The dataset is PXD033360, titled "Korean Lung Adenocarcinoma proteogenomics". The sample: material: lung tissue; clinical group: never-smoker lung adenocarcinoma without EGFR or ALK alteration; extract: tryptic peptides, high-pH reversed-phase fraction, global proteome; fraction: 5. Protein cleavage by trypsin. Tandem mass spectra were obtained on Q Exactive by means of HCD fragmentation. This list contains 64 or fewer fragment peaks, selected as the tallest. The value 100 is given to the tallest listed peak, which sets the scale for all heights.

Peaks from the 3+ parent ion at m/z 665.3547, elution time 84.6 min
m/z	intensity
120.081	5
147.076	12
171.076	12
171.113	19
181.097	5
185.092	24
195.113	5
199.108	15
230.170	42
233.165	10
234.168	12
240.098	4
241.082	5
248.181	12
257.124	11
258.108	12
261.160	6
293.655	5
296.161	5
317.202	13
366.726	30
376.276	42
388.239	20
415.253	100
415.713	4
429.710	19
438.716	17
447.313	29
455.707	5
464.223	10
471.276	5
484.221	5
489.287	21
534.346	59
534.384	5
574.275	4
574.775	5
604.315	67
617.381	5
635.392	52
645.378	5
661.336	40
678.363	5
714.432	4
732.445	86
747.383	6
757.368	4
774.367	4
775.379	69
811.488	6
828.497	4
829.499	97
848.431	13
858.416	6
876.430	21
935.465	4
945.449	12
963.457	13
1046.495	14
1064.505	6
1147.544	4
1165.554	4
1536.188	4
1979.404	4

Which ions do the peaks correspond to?
- y1, 376.276
- y2, 447.313
- y3, 534.346
- y4, 635.392
- y5, 732.445
- y5^2, 366.726
- y6, 829.499
- y6^2, 415.253
- b1, 317.202
- b2, 388.239
- b3, 489.287
- b4, 604.315
- b5, 661.336
- b6, 775.379
- b7, 876.430
- b8, 963.457
- b9, 1064.505
- b10, 1165.554
- y4-18, 617.381
- y5-18, 714.432
- y6-18, 811.488
- b3-18, 471.276
- b6-18, 757.368
- b7-18, 858.416
- b8-18, 945.449
- b9-18, 1046.495
- b10-18, 1147.544
- a6, 747.383
- a7, 848.431
- a8, 935.465
- int(TP-28), 171.113
- int(TP-18), 181.097
- int(PP), 195.113
- int(TP), 199.108
- int(TPP), 296.161
- tag ion, 230.170

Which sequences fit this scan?
* [TMT6plex]-SATDGNTSTTPPTSAK[TMT6plex]	very high

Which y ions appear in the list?
y1, y2, y3, y4, y5 and y6.

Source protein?
Cullin-4B (CUL4B, Q13620), residues 40 to 55.

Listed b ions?
b1, b2, b3, b4, b5, b6, b7, b8, b9 and b10.